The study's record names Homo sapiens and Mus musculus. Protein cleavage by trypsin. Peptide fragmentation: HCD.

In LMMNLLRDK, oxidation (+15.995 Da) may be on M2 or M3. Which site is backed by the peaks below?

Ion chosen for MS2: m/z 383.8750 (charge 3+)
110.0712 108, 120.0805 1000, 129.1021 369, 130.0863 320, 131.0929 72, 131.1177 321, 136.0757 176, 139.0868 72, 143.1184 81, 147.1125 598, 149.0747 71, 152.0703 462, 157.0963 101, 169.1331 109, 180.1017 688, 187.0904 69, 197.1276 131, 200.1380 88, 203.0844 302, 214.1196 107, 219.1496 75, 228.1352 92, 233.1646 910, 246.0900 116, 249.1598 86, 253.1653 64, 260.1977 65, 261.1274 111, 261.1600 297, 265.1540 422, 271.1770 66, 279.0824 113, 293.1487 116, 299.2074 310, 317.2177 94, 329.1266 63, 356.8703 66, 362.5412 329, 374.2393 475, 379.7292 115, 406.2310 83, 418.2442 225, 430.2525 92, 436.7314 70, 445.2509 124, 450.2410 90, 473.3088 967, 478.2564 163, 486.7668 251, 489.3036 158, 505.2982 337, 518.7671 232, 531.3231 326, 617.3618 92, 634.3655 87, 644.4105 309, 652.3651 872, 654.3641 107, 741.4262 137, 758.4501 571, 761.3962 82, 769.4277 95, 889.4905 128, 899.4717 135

The modification sits at M2, so the peptide is LM(ox)MNLLRDK. b2 at 261.1274, y7^2+ at 445.2509 and y7 at 889.4905: consistent with M2, not with M3.

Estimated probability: 99%
Annotated peaks: 129.1021 (y1-H2O), 130.0863 (y1-NH3), 147.1125 (y1), 197.1276 (b2-CH4SO), 261.1274 (b2), 362.5412 (p-CH4SO^3+), 379.7292 (y6^2+), 418.2442 (y3), 436.7314 (y7-NH3^2+), 445.2509 (y7^2+), 486.7668 (y8-CH4SO^2+), 518.7671 (y8^2+), 531.3231 (y4), 644.4105 (y5), 741.4262 (y6-NH3), 758.4501 (y6), 889.4905 (y7)